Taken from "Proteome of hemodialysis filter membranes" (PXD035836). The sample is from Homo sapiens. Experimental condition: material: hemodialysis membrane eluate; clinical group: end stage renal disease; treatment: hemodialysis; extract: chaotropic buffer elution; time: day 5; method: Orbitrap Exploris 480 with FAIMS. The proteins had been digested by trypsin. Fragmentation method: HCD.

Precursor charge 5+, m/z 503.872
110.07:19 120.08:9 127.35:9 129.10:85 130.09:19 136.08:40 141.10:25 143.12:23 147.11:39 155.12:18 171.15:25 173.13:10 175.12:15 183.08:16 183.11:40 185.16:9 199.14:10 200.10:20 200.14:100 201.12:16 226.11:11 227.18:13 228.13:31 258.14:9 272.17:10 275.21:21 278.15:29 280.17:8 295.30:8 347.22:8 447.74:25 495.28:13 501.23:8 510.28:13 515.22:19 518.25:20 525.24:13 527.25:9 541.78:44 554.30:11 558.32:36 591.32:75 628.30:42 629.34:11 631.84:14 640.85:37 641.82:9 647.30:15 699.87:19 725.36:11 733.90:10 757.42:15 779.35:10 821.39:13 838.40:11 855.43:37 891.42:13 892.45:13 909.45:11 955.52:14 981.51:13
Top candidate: NILDRQDPPSVVVTSHQAPGEKK (0.99)
Intensity explained: 62%
Backbone bonds with an ion: 12 of 22
From protein: Zinc-alpha-2-glycoprotein (AZGP1, P25311)
Residues: 199-221
Organism: Homo sapiens
Fragment annotation: y1 = 147.11, y2 = 275.21, y5 = 558.32, y7 = 757.42, y8 2+ = 447.74, y9 = 981.51, y10 2+ = 541.78, y11 2+ = 591.32, y12 2+ = 640.85, y14 2+ = 733.90, y16 3+ = 554.30, b2 = 228.13, b7 = 855.43, y1-H2O = 129.10, y1-NH3 = 130.09, y12-H2O 2+ = 631.84, b7-NH3 = 838.40, a2 = 200.14, internal-VV-CO = 171.15, internal-VT-CO = 173.13, internal-VT-H2O = 183.11, internal-VV = 199.14, internal-QA = 200.10, internal-VT = 201.12, internal-IL = 227.18, internal-EK = 258.14, internal-DRQD = 515.22, imm H = 110.07